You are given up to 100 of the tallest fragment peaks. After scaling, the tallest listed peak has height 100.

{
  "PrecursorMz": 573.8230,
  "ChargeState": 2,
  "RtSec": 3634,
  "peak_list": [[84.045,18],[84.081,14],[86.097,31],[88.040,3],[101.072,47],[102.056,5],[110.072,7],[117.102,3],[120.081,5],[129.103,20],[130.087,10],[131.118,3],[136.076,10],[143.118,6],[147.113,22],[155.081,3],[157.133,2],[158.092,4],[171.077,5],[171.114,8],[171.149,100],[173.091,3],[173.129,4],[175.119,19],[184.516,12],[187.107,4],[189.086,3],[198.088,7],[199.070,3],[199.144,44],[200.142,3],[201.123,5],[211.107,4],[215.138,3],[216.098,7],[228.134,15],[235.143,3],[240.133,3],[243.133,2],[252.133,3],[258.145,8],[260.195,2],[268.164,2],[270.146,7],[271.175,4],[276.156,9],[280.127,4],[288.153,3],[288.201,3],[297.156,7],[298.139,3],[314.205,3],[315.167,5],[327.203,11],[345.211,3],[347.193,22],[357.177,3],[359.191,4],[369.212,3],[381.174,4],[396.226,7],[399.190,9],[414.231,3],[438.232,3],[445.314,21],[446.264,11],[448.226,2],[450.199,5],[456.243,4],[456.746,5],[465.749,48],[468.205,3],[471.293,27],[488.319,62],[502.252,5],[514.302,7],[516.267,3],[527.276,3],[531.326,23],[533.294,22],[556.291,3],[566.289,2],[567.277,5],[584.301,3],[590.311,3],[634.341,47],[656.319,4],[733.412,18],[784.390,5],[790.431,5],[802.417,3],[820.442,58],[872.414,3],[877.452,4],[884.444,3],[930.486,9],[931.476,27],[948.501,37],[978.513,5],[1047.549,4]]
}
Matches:
* VVQSVTSVAEK 0.99
Modified residues: none | Elemental formula: C49H87N13O18 | Protein match: Gamma-synuclein (SNCG, O76070) | Location: 48-58 | Taxon: Homo sapiens | Observed mass: 1145.631 Da
Assignments:
* 171.149 = a2
* 820.442 = y8
* 465.749 = y9-H2O^2
* 634.341 = y6
* 101.072 = immonium Q
* 199.144 = b2
* 948.501 = y9
* 931.476 = y9-NH3
* 347.193 = y3
* 147.113 = y1
* 533.294 = y5
* 129.103 = y1-H2O
* 733.412 = y7
* 84.045 = immonium E-H2O
* 228.134 = internal VQ
* 84.081 = immonium K-NH3
* 327.203 = b3
* 446.264 = y4
* 130.087 = y1-NH3
* 276.156 = y2
* 930.486 = y9-H2O
* 258.145 = y2-H2O
* 171.114 = internal VA
* 198.088 = internal QS-H2O
* 396.226 = b4-H2O
* 216.098 = internal QS
* 297.156 = internal VQS-H2O
* 143.118 = internal VA-CO
* 201.123 = internal VT
* 315.167 = internal VQS
* 171.077 = internal TS-H2O
* 102.056 = immonium E
* 173.129 = internal VT-CO
* 359.191 = internal TSVA
* 187.107 = internal SV
* 414.231 = b4
* 189.086 = internal TS
* 516.267 = y5-NH3

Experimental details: The origin of the sample is Homo sapiens. Dissociation method: HCD.